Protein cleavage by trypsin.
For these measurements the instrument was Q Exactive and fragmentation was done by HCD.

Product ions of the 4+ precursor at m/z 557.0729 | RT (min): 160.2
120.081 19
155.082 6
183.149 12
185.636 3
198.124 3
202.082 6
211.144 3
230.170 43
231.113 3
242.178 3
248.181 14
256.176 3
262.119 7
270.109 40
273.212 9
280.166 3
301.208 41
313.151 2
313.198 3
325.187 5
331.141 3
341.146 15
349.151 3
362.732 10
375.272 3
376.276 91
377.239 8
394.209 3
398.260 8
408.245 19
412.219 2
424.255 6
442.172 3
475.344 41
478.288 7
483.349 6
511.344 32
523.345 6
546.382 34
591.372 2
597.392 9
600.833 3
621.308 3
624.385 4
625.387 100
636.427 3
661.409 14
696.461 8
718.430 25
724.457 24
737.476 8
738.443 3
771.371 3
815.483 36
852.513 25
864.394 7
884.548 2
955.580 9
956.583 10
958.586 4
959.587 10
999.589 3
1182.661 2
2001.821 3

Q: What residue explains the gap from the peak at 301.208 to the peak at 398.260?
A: A difference of 97.052 is observed; it matches proline (P), residue mass 97.053.

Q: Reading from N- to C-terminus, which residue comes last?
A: K, lysine.

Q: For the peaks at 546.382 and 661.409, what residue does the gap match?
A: The step is 115.027; aspartate (D) has residue mass 115.027 and matches it.

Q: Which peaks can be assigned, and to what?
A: 376.276 = y1 +K[TMT6plex], 475.344 = y2 +V, 546.382 = y3 +A, 661.409 = y4 +D, 718.430 = y5 +G, 815.483 = y6 +P, 408.245 = y6^2, 301.208 = b1 +[TMT6plex]-A, 398.260 = b2 +P, 511.344 = b3 +L, 625.387 = b4 +N, 724.457 = b5 +V, 852.513 = b6 +Q, 999.589 = b7 +F, 273.212 = a1, 483.349 = a3, 597.392 = a4, 696.461 = a5, 155.082 = PG internal, 183.149 = PL-CO internal, 202.082 = NS internal, 211.144 = PL internal, 262.119 = FN internal, 270.109 = PGD internal, 325.187 = PLN internal, 331.141 = FNS-H2O internal, 341.146 = PGDA internal, 349.151 = FNS internal, 412.219 = NSPL internal, 424.255 = PLNV internal, 120.081 = imm F, 230.170 = whole tag

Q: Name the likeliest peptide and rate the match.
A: [TMT6plex]-APLNVQFNSPLPGDAVK[TMT6plex]
Estimated confidence: 99%